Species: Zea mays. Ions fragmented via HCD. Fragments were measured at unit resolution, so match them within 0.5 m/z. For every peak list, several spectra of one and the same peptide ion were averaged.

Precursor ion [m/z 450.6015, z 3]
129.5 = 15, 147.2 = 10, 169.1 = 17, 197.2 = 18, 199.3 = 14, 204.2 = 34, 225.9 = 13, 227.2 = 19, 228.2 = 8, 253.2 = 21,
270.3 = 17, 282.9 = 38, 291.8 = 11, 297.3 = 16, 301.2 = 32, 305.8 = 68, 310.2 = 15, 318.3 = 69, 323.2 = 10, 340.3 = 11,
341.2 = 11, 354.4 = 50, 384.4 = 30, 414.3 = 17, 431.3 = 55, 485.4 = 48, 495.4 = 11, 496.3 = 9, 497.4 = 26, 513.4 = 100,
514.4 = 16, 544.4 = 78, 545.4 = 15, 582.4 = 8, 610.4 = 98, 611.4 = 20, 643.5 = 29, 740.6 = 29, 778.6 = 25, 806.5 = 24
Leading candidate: LRNEPPVIINGK
Probability: 99%
Modifications: none | Molecular formula: C60H104N18O17 | Theoretical neutral mass: 1348.7827 Da | Share of listed intensity explained: 76%
Peak annotations:
147.2  y1
204.2  y2
318.3  y3
431.3  y4
544.4  y5
643.5  y6
740.6  y7
270.3  b2
384.4  b3
513.4  b4
610.4  b5
305.8  b5(2+)
354.4  b6(2+)
806.5  b7
301.2  y3-NH3
414.3  y4-NH3
253.2  b2-NH3
495.4  b4-H2O
485.4  a4
582.4  a5
514.4  b4 iso1
545.4  y5 iso1
611.4  b5 iso1